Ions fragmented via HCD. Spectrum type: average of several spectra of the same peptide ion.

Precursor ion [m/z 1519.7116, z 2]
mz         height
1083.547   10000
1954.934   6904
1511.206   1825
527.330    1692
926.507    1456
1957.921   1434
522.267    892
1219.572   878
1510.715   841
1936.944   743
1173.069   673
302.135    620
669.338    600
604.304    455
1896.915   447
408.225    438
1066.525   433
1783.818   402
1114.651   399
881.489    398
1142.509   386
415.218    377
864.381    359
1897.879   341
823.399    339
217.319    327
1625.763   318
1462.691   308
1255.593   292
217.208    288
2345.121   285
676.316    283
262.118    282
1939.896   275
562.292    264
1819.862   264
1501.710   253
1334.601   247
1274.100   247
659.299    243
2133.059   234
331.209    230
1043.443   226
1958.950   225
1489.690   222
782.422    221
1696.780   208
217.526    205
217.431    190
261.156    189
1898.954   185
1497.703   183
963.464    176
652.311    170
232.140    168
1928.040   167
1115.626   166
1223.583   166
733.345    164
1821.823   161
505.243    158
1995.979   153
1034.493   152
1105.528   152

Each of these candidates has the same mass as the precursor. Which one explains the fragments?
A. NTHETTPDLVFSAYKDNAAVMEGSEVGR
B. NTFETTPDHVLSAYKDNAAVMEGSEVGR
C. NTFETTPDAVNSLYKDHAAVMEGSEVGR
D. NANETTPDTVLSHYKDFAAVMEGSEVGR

Answer: B

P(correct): 99%
Assigned peaks: 1511.206 parent-17^2, 1219.572 y12, 1510.715 parent-18^2, 1173.069 y22^2, 604.304 y6, 1896.915 y18, 1783.818 y17, 1142.509 b10, 864.381 y8, 1625.763 y15, 1462.691 y14, 1255.593 b11, 2345.121 y22, 562.292 int. PDHVL, 1819.862 b16, 1334.601 y13, 1274.100 y24^2, 2133.059 y20, 331.209 y3, 1043.443 b9, 1696.780 y16, 963.464 y9, 232.140 y2, 1223.583 y23^2, 733.345 y7, 1995.979 y19, 1034.493 y10, 1105.528 y11